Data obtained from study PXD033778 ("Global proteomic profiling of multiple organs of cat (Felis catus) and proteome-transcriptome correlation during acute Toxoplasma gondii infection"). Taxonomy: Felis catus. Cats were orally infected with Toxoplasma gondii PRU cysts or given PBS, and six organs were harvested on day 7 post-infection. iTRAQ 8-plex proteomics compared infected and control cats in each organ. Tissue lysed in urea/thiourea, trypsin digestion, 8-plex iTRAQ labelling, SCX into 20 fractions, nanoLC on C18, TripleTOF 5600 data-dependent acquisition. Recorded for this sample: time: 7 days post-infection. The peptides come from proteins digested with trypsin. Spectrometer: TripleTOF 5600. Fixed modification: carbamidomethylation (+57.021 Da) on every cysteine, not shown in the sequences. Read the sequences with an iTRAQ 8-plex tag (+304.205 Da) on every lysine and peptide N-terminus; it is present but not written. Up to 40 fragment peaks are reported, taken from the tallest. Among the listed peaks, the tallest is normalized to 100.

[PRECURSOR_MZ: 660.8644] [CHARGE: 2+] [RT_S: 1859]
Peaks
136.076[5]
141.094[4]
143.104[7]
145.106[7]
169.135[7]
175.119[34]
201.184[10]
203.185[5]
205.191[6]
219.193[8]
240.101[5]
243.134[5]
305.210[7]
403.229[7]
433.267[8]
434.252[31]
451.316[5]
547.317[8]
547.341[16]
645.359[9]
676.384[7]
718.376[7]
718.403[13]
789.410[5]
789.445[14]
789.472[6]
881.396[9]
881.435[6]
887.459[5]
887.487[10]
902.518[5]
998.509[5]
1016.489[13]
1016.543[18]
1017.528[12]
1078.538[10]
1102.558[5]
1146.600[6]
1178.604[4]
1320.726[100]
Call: ELELELDR
Conf.: 99%
Mods: only the fixed ones
Chemical formula: C50[13C]7H97N14[15N]O20
Monoisotopic mass: 1319.7239 Da
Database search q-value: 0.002
Protein match: HEXIM P-TEFb complex subunit 1 (HEXIM1, A0ABI7WWS0)
Protein positions: 211-218
Organism: Felis catus
Residues the ladder does not order: L6-D7
Assigned peaks: y1 = 175.12, y3 = 403.23, b1 = 434.25, b2 = 547.34, y5 = 645.36, b3 = 676.38, b4 = 789.47, y7 = 887.49